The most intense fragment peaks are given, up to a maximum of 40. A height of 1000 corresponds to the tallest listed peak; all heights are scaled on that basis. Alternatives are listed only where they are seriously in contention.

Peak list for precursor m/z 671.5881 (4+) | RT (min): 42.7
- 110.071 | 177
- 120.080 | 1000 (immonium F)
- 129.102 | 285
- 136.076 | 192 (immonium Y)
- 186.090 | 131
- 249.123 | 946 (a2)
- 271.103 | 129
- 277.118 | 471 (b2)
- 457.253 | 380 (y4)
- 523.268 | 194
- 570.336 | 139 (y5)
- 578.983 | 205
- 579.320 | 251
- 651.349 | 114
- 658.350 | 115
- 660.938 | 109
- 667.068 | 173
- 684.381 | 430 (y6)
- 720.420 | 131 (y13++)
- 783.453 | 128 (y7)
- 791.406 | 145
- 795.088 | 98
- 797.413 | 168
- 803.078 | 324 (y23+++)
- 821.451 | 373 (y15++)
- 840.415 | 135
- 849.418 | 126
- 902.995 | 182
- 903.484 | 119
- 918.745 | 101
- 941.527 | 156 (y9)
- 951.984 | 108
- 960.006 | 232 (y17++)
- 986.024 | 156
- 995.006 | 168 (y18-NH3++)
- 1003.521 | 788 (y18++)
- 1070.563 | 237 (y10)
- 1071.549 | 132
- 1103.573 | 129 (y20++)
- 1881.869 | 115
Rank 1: FEGGSSLSNYSDLKKESAVNLNAPR, probability 99%
Mass error: -0.6 ppm
Explained intensity: 64%
Backbone bonds with an ion: 12 of 24
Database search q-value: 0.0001
Protein: FYVE, RhoGEF and PH domain-containing protein 4 (FGD4, Q96M96)
Location: 27-51
Neutral mass: 2682.323 Da
Order not fixed by the main ion series: F1-E2, G3-S5, S6-L7, N9-Y10, S11-D12, L13-K15, S17-A18, N22-R25

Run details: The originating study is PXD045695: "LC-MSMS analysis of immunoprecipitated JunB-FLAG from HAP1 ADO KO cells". The sample analysed here came from Homo sapiens. Sample conditions: strain: HAP1; material: cells; genotype: ADO knockout, transfected with JUNB-FLAG plasmid; health: chronic myelogenous leukemia derived cell line; treatment: non-targeting control siRNA; dose: 25 nM siRNA; medium: IMDM; extract: JUNB-FLAG immunoprecipitation (Flag-Trap), Arg-C digest. Instrument and fragmentation method: Orbitrap Eclipse, HCD.